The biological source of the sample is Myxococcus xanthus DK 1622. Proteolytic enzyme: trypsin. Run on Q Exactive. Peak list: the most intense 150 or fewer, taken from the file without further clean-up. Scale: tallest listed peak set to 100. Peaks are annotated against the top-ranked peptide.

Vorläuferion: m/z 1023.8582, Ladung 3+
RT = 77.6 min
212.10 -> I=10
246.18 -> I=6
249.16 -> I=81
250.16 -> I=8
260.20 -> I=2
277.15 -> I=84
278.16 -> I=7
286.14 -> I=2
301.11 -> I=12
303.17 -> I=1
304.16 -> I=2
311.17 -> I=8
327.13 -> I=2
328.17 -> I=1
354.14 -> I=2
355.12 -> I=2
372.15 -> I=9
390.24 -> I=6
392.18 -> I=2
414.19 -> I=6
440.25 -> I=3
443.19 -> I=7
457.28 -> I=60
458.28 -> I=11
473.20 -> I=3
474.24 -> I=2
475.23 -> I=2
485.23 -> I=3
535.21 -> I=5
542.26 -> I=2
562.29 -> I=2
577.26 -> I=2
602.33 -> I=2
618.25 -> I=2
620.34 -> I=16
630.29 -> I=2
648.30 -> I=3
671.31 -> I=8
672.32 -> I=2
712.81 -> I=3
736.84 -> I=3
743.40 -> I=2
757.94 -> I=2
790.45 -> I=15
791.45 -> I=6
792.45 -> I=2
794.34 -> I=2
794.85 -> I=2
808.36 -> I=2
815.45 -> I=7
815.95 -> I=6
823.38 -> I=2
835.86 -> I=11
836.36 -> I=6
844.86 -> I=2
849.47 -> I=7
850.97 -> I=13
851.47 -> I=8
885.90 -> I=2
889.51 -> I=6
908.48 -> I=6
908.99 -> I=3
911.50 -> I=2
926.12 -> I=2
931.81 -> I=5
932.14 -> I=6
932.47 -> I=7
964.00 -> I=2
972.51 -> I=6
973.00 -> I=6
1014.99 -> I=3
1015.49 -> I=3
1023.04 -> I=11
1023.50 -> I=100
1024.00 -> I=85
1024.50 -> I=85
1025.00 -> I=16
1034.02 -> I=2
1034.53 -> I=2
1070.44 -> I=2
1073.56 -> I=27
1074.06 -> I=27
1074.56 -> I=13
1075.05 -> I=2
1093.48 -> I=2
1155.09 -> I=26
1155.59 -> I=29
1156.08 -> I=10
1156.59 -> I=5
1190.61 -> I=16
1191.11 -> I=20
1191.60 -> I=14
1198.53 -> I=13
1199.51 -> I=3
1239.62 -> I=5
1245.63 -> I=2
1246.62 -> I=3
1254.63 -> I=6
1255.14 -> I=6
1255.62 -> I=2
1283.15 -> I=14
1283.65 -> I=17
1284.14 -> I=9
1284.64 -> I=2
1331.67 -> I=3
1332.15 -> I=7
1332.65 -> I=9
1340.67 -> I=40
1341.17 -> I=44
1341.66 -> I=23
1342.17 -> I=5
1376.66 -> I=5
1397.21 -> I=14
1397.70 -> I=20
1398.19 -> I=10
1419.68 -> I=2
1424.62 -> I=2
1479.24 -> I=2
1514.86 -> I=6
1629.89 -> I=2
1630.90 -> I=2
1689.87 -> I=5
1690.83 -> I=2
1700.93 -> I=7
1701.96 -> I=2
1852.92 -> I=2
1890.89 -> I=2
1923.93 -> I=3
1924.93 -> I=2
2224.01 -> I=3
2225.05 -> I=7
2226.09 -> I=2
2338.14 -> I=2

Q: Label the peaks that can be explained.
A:
212.10 internal PN
246.18 y2
249.16 a2
250.16 a2+i
277.15 b2
278.16 b2+i
286.14 internal LDG
301.11 internal DGQ
311.17 internal PNV
372.15 internal DGQA
390.24 b3
392.18 internal YLD
414.19 internal LDGQ
440.25 y4-NH3
457.28 y4
458.28 y4+i
474.24 internal YPNV
562.29 b5
620.34 y5
757.94 y13²⁺
790.45 y7
791.45 y7+i
792.45 y7+2i
815.45 y14²⁺
815.95 y14²⁺+i
850.97 y15²⁺
851.47 y15²⁺+i
889.51 y8
908.48 y16²⁺
908.99 y16²⁺+i
931.81 y25³⁺
932.14 y25³⁺+i
932.47 y25³⁺+2i
964.00 y17-NH3²⁺
972.51 y17²⁺
973.00 y17²⁺+i
1073.56 y19²⁺
1074.06 y19²⁺+i
1074.56 y19²⁺+2i
1075.05 y19²⁺+3i
1155.09 y20²⁺
1155.59 y20²⁺+i
1156.08 y20²⁺+2i
1156.59 y20²⁺+3i
1190.61 y21²⁺
1191.11 y21²⁺+i
1245.63 y22-H2O²⁺
1254.63 y22²⁺
1255.14 y22²⁺+i
1283.15 y23²⁺
1283.65 y23²⁺+i
1331.67 y24-H2O²⁺
1332.15 y24-NH3²⁺
1332.65 y24-NH3²⁺+i
1340.67 y24²⁺
1341.17 y24²⁺+i
1341.66 y24²⁺+2i
1342.17 y24²⁺+3i
1397.21 y25²⁺
1397.70 y25²⁺+i
1398.19 y25²⁺+2i
1514.86 y13
1629.89 y14
1630.90 y14+i
1700.93 y15

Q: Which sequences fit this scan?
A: IYLDGQAYTTQDADRIEQVVGLYPNVK (prob. 99%)